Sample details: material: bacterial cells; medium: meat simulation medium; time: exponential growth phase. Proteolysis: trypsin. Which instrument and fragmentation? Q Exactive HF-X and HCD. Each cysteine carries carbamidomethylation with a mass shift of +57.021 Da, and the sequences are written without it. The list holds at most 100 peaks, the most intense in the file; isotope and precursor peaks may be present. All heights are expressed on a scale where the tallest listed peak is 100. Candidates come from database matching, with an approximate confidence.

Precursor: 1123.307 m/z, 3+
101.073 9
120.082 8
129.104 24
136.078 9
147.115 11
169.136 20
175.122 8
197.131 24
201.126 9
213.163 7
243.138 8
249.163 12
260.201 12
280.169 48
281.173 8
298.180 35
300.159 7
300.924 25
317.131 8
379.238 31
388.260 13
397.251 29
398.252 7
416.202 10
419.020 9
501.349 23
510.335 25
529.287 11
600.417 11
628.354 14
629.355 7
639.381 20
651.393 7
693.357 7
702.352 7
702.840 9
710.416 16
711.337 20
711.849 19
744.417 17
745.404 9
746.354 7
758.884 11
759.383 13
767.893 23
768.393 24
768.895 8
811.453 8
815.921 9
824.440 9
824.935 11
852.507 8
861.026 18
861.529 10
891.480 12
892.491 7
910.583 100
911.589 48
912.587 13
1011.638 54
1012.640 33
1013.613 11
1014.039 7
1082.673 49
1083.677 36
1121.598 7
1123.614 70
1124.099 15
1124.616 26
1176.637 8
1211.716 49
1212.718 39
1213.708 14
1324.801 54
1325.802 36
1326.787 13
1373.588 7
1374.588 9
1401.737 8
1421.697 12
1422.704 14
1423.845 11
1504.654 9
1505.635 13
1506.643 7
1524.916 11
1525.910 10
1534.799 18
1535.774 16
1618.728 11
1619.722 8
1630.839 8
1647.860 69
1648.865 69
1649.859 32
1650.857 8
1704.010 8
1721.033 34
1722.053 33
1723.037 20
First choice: KVGMTQVFTENGELIPVTVIEATPNVVLQLK - 0.99
Mods: none
Chemical formula: C152H255N37O46S
Monoisotopic mass: 3366.8473 Da
Protein match: Large ribosomal subunit protein uL3 (rplC, A0AAW9K4I3)
Location: 9-39
Protein's organism: Carnobacterium maltaromaticum
Precursor neutral mass: 3366.899 Da
Order taken from the database: K1-V7, T9-E13, P16-V17, T18-V19, P24-V26
Peak assignments:
- immonium Q, 101.073
- immonium F, 120.082
- y1-H2O, 129.104
- y1, 147.115
- int. PV-CO, 169.136
- int. PV, 197.131
- int. VT, 201.126
- int. VI, 213.163
- int. EL, 243.138
- y2, 260.201
- int. PVT-H2O, 280.169
- int. PVT-H2O 13C, 281.173
- int. PVT, 298.180
- int. GEL, 300.159
- y3, 388.260
- int. PVTV, 397.251
- int. PVTV 13C, 398.252
- y4, 501.349
- int. PVTVI, 510.335
- y5, 600.417
- int. PVTVIE, 639.381
- int. PNVVLQ, 651.393
- b13-H2O 2+, 702.352
- b13-NH3 2+, 702.840
- b7, 744.417
- b14-H2O 2+, 758.884
- b14-NH3 2+, 759.383
- b14 2+, 767.893
- b14 2+ 13C, 768.393
- b14 2+ 13C2, 768.895
- b15-NH3 2+, 815.921
- b15 2+, 824.440
- b15 2+ 13C, 824.935
- y16-NH3 2+, 852.507
- y16 2+, 861.026
- y16 2+ 13C, 861.529
- b8, 891.480
- b8 13C, 892.491
- y8, 910.583
- y8 13C, 911.589
- y8 13C2, 912.587
- y9, 1011.638
- y9 13C, 1012.640
- b19-NH3 2+, 1014.039
- y10, 1082.673
- y10 13C, 1083.677
- y11, 1211.716
- y11 13C, 1212.718
- y12, 1324.801
- y12 13C, 1325.802
- b13, 1421.697
- b13 13C, 1422.704
- y14, 1524.916
- y14 13C, 1525.910
- b14, 1534.799
- b15-NH3, 1630.839
- b15, 1647.860
- b15 13C, 1648.865
- b15 13C2, 1649.859
- b15 13C3, 1650.857
- y16-NH3, 1704.010
- y16, 1721.033